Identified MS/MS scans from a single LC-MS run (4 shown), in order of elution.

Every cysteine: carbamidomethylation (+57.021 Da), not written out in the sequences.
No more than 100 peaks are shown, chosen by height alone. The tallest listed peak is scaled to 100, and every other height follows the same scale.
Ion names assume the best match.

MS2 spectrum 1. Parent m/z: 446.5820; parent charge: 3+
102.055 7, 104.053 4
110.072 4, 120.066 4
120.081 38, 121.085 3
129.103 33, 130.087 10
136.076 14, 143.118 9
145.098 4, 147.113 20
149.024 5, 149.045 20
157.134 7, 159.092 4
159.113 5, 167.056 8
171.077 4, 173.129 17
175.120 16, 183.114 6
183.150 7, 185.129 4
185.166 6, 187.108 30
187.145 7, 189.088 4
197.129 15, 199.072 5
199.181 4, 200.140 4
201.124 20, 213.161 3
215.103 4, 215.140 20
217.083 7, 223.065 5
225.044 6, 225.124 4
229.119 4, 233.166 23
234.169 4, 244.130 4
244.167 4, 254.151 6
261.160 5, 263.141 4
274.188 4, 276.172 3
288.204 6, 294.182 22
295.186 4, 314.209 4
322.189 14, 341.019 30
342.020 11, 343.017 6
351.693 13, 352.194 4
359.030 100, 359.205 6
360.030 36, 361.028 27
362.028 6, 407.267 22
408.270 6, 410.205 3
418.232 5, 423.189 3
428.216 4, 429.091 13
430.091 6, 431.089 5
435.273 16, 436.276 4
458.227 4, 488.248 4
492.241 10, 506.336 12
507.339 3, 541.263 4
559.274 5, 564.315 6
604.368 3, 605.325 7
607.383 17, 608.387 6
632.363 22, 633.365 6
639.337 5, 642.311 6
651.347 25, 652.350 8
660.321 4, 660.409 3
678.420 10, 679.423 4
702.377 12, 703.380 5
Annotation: 147.113 -> y1, 294.182 -> y2, 407.267 -> y3, 506.336 -> y4, 607.383 -> y5, 678.420 -> y6, 215.103 -> b2, 458.227 -> b4, 559.274 -> b5, 660.321 -> b6, 129.103 -> y1-H2O, 130.087 -> y1-NH3, 276.172 -> y2-H2O, 660.409 -> y6-H2O, 541.263 -> b5-H2O, 642.311 -> b6-H2O, 187.108 -> a2, 314.209 -> int. TVL, 120.081 -> imm(F), 121.085 -> imm(F) 13C, 295.186 -> y2 13C, 408.270 -> y3 13C, 507.339 -> y4 13C, 608.387 -> y5 13C, 679.423 -> y6 13C
Leading candidate: DVKDTTATVLFK (confidence 99%)
Theoretical neutral mass: 1336.7238 Da | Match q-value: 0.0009 | Precursor neutral mass: 1336.724 Da

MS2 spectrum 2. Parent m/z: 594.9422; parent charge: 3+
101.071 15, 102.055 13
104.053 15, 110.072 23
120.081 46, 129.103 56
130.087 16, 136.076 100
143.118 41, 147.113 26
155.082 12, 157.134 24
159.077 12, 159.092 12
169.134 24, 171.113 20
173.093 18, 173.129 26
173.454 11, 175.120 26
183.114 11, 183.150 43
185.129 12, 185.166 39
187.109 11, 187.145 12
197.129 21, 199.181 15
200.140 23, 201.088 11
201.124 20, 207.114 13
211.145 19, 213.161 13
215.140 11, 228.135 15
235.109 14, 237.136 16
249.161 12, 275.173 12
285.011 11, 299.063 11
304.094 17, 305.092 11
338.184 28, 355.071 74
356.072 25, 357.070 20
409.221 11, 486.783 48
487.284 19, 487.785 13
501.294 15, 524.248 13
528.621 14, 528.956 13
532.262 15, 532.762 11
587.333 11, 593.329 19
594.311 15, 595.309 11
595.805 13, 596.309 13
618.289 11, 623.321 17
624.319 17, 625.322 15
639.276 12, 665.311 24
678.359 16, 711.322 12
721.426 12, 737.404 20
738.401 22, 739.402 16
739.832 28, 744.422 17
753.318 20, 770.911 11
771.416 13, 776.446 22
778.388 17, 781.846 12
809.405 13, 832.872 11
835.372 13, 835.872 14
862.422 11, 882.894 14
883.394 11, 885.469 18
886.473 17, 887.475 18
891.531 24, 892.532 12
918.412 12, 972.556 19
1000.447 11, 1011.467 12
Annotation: 175.120 -> y1, 409.221 -> y3, 524.248 -> y4, 639.276 -> y5, 753.318 -> y6, 835.372 -> y14^2, 171.113 -> b2, 143.118 -> a2, 102.055 -> imm(E), 104.053 -> imm(M), 110.072 -> imm(H), 120.081 -> imm(F), 136.076 -> imm(Y), 835.872 -> y14^2 13C
Leading candidate: LGYVHIESMNDDSFR (confidence 99%)
Theoretical neutral mass: 1781.8043 Da | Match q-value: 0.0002 | Precursor neutral mass: 1781.805 Da

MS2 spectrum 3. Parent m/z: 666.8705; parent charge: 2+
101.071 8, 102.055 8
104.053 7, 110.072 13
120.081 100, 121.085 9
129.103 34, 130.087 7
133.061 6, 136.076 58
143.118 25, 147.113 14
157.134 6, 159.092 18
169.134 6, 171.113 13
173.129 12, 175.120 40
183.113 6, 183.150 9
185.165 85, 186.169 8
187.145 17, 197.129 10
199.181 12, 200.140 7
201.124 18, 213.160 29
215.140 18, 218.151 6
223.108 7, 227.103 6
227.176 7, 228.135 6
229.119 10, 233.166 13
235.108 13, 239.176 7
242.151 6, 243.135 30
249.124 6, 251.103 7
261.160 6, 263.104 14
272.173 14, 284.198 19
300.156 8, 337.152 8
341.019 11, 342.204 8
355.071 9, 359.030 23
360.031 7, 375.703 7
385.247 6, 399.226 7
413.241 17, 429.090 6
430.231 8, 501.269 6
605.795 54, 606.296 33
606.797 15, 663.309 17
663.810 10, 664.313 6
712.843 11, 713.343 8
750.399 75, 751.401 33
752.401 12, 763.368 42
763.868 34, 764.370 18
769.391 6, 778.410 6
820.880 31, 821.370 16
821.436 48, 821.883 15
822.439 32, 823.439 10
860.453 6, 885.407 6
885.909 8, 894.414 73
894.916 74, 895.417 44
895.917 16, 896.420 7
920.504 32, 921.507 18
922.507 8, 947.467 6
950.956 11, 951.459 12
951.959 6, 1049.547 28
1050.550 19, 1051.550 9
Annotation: 175.120 -> y1, 750.399 -> y6, 375.703 -> y6^2, 821.436 -> y7, 920.504 -> y8, 1049.547 -> y9, 171.113 -> b2, 284.198 -> b3, 413.241 -> b4, 143.118 -> a2, 385.247 -> a4, 300.156 -> int. EVA, 342.204 -> int. IEV, 102.055 -> imm(E), 104.053 -> imm(M), 136.076 -> imm(Y), 751.401 -> y6 13C, 752.401 -> y6 13C2, 822.439 -> y7 13C, 823.439 -> y7 13C2, 921.507 -> y8 13C, 922.507 -> y8 13C2, 1050.550 -> y9 13C, 1051.550 -> y9 13C2
Leading candidate: GLIEVAPLAYMR (confidence 99%)
Theoretical neutral mass: 1331.7271 Da | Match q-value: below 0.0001 | Precursor neutral mass: 1331.726 Da

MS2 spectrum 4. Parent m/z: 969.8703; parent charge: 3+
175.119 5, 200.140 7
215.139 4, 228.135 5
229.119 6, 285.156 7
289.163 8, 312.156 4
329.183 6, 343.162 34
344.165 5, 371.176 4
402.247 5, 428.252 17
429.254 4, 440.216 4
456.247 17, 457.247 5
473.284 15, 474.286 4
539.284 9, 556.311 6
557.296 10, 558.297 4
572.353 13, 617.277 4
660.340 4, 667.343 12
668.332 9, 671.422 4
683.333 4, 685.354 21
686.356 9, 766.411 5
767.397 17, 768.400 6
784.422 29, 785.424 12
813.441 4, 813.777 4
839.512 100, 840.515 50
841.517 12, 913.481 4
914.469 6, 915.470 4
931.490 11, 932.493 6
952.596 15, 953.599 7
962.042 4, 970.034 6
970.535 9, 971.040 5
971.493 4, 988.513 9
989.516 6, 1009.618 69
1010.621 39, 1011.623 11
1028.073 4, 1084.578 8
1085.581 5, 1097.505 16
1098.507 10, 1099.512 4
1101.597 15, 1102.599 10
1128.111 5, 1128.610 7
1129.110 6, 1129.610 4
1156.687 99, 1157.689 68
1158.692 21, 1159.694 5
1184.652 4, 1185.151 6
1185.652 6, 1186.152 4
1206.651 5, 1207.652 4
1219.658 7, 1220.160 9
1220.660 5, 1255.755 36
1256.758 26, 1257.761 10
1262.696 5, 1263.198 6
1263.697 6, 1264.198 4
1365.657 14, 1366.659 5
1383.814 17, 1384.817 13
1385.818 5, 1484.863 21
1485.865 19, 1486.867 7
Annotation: 660.340 -> y6, 1128.111 -> y24^2, 1184.652 -> y25^2, 1262.696 -> y27^2, 285.156 -> b3, 1128.610 -> y24^2 13C, 1129.110 -> y24^2 13C2, 1129.610 -> y24^2 13C3, 1185.151 -> y25^2 13C, 1185.652 -> y25^2 13C2, 1186.152 -> y25^2 13C3, 1263.198 -> y27^2 13C, 1263.697 -> y27^2 13C2, 1264.198 -> y27^2 13C3
Leading candidate: GNLVGVISNGTAVLGLGDIGALAGKPVMEGK (confidence 90%)
Theoretical neutral mass: 2906.5899 Da | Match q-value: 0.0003 | Precursor neutral mass: 2906.589 Da

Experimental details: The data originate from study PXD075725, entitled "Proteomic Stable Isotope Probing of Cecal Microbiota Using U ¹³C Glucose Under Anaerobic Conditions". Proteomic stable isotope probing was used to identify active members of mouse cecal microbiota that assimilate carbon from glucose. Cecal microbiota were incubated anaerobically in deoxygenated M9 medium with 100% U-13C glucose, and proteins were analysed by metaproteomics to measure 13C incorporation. The protease here was trypsin. These are HCD spectra acquired on Orbitrap Fusion Lumos.